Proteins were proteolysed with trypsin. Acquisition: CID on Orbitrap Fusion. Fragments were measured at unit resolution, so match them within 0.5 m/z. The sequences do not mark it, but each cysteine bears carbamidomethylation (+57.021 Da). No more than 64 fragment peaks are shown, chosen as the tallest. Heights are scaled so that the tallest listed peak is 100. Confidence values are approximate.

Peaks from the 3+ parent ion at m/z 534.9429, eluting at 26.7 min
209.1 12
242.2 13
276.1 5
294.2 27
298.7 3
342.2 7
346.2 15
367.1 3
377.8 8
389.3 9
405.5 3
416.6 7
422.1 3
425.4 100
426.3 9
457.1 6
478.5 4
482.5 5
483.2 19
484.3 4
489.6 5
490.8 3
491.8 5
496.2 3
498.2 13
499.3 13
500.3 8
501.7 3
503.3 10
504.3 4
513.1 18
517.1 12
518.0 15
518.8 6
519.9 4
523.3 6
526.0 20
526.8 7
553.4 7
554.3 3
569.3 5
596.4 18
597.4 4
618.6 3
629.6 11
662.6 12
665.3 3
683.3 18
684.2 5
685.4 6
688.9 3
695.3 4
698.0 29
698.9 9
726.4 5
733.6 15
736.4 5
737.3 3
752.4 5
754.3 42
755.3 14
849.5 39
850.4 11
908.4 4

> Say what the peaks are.
209.1: b2
242.2: y4^2
342.2: b8^2
346.2: y3
367.1: b4
377.8: b9^2
425.4: y8^2
483.2: y4
484.3: y4 13C
498.2: b5
518.0: y11^2
553.4: y12^2
569.3: b6
596.4: y5
597.4: y5 13C
629.6: b14^2
662.6: y14^2
665.3: b8-H2O
683.3: b8
684.2: b8 13C
695.3: y6
698.0: y15^2
733.6: y16^2
752.4: y7
754.3: b9
755.3: b9 13C
849.5: y8
850.4: y8 13C
908.4: b11

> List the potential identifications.
HAASMAGGAPGVLHGNR [99%]

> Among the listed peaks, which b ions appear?
b2, b4, b5, b6, b8, b9, b11 and b14.

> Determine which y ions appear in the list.
y3, y4, y5, y6, y7, y8, y11, y12, y14, y15 and y16.